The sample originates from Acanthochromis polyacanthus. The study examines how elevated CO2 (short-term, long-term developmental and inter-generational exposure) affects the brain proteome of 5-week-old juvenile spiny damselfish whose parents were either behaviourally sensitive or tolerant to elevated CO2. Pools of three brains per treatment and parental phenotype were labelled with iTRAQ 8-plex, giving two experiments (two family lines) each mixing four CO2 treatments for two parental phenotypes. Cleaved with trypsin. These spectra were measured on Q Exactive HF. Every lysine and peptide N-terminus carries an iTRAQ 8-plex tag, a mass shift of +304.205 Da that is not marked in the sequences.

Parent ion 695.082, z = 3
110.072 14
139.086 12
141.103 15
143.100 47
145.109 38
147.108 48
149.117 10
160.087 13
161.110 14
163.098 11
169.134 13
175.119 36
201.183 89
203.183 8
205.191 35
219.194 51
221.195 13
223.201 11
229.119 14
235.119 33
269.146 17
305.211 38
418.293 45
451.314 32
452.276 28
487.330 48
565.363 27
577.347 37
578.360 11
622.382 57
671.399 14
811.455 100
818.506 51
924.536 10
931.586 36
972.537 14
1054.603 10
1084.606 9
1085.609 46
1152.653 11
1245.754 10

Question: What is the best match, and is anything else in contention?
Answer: FLGPVIVEIPHFAALR
Probability correct: 99%

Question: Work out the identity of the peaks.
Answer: 110.072 = Imm-H, 175.119 = y1, 305.211 = intact tag, 452.276 = b1, 565.363 = b2, 577.347 = y5, 622.382 = b3, 811.455 = y7, 818.506 = b5, 924.536 = y8, 931.586 = b6, 1152.653 = y10

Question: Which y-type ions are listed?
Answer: y1, y5, y7, y8 and y10.

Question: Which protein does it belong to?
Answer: Ankyrin 2 (ANK2, A0A3Q1ESW6), residues 1024 to 1039.